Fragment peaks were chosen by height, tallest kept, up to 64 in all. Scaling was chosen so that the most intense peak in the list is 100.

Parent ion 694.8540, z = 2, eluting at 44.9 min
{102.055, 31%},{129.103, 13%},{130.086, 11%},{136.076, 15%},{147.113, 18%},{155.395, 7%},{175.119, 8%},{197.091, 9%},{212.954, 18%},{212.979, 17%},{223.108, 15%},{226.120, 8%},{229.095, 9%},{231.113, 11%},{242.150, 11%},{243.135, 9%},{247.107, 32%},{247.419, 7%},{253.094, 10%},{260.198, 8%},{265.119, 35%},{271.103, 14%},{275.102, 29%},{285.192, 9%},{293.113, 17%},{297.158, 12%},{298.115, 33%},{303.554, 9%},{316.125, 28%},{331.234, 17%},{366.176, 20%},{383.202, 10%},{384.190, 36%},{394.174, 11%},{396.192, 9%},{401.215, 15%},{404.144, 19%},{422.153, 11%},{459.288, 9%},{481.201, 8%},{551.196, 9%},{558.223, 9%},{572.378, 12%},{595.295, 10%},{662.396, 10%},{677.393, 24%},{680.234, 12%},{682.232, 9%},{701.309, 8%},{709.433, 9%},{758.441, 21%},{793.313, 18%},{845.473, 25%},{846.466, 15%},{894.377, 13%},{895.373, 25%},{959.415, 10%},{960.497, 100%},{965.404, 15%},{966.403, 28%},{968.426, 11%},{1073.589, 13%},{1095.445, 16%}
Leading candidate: GGNSIDSGELQALK, 0.99
Modified residues: none
Chemical formula: C57H97N17O23
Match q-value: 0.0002
From protein: L-serine deaminase (SDSL, A5PKH5)
Position in protein: 310-323
Organism: Bos taurus
Fragment assignments: 960.50 (y9), 298.12 (b4-18), 102.06 (imm. E), 316.13 (b4), 845.47 (y8), 758.44 (y7), 147.11 (y1), 331.23 (y3), 129.10 (y1-18), 1073.59 (y10), 572.38 (y5), 130.09 (y1-17), 459.29 (y4), 229.10 (b3), 260.20 (y2)

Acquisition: Organism: Bos taurus. Sample conditions: strain: German Holstein; material: kidney cortex and medulla; medium: total mixed ration, 15% crude protein. The digesting enzyme was trypsin. Note that the instrument was Q Exactive HF.